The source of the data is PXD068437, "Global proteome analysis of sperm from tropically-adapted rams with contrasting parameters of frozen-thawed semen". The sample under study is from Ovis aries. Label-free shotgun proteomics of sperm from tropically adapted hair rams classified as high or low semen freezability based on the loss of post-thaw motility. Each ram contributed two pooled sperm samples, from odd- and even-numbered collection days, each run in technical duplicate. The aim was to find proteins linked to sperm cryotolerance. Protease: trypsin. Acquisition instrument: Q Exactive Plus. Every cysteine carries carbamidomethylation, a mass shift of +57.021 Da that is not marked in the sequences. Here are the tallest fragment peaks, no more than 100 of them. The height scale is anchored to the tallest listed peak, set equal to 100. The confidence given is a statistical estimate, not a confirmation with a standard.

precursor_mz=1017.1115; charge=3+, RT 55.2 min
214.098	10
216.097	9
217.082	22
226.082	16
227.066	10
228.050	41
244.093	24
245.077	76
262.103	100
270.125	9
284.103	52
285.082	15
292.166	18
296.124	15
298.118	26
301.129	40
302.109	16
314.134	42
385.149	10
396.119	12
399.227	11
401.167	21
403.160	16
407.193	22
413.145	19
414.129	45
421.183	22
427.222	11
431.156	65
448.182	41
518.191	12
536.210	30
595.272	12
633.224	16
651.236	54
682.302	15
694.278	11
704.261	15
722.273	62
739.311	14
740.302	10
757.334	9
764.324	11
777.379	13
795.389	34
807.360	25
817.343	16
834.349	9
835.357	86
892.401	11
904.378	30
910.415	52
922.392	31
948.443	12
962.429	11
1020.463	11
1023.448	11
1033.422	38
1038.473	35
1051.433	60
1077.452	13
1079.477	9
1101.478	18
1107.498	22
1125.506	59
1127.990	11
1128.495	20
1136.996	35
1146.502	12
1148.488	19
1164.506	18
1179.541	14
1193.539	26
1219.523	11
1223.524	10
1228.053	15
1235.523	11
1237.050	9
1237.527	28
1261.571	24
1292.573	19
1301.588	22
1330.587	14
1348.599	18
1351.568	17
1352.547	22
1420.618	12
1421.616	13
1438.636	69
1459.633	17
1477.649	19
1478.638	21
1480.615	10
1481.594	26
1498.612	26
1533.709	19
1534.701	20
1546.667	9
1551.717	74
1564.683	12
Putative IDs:
  YKDSTSLDQSPTDIPGHEDDALSEWNE - secure, 99%
Mods: none
Theoretical neutral mass: 3048.3108 Da
Precursor error: +0.6 ppm
Share of listed intensity explained: 53%
Cleavages seen: 16 of 26
Order not shown by the fragments: Y1-K2, S4-T5, P11-D13, P15-D20, N26-E27
Fragment matches:
y2	262.103
y3	448.182
y13	1498.612
b2	292.166
b3	407.193
b5	595.272
b6	682.302
b7	795.389
b8	910.415
b9	1038.473
b10	1125.506
b13	1438.636
b14	1551.717
b20^2	1101.478
b21^2	1136.996
b22^2	1193.539
b23^2	1237.050
y2-18	244.093
y2-17	245.077
y3-17	431.156
y13-17	1481.594
y22-17^2	1219.523
b7-18	777.379
b8-18	892.401
b9-18	1020.463
b10-18	1107.498
b13-18	1420.618
b13-17	1421.616
b14-18	1533.709
b14-17	1534.701
b24-18^2	1292.573
internal-QS	216.097
internal-TD	217.082
internal-PTD-18	296.124
internal-WN	301.129
internal-PTD	314.134
internal-SEW-18	385.149
internal-SPTD	401.167
internal-SEW	403.160
internal-PGHE	421.183
internal-PTDI	427.222
internal-PGHED	536.210
internal-PGHEDD	651.236